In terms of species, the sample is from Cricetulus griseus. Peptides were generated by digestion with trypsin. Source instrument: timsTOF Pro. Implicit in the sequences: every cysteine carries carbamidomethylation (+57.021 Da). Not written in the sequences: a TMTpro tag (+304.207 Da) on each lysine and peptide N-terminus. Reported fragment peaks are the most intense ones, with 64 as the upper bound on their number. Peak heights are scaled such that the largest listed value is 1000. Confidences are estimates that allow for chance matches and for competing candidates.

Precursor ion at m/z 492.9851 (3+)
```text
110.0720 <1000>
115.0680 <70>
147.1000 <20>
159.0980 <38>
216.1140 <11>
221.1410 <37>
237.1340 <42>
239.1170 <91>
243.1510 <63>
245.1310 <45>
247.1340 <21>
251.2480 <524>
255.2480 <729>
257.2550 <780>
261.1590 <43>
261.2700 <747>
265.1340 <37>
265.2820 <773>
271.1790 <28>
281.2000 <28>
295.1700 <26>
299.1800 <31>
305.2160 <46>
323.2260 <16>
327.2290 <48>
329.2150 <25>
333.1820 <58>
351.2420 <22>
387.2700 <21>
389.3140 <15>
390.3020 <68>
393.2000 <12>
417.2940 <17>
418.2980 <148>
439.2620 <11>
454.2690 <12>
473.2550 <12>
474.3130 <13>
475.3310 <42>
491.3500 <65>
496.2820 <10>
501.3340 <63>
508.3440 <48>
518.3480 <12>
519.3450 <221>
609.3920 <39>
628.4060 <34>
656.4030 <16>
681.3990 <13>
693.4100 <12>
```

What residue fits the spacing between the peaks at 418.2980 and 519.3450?
Observed 101.0470, residue mass 101.0477, matched to threonine (T).

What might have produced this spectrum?
#1 LTHVLTGK, 95%

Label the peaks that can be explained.
508.3440 y2+; 609.3920 y3+; 418.2980 b1+; 519.3450 b2+; 656.4030 b3+; 501.3340 b2-H2O+; 390.3020 a1+; 491.3500 a2+; 628.4060 a3+; 110.0720 Imm-H; 305.2160 whole tag